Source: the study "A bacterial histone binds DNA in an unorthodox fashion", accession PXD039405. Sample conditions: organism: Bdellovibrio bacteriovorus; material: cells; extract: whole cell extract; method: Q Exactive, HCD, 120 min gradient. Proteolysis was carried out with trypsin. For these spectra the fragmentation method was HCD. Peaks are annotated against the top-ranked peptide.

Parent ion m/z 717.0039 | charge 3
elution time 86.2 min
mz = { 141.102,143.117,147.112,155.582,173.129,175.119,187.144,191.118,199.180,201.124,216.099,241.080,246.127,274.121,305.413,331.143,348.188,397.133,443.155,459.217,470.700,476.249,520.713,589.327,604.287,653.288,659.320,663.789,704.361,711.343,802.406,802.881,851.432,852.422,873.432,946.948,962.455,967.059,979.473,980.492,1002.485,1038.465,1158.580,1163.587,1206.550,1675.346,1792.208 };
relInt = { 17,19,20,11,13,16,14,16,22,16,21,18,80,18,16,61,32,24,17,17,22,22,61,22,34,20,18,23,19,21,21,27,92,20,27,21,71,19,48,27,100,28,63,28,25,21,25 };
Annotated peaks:
147.112,y1
348.188,y4
476.249,y5
589.327,y6
704.361,y7
851.432,y8
979.473,y9
1163.587,y11
802.881,y15(2+)
459.217,y5-NH3
962.455,y9-NH3
241.080,b2-NH3
520.713,b10-NH3(2+)
711.343,precursor-NH3(3+)
Likeliest peptide: QESSLGSHC[Carbamidomethyl]ALQFDLQSGGK (strong)
Elemental formula: C89H141N27O33S
Theoretical neutral mass: 2147.9906 Da
Mass error: -0.3 ppm
Backbone bonds with an ion: 9 of 19
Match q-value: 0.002
Protein match: N-methylhydantoinase B (hyuB, Q6MP11)
Residues the ladder does not order: Q1-L5, G6-C9, A10-L11, S17-G19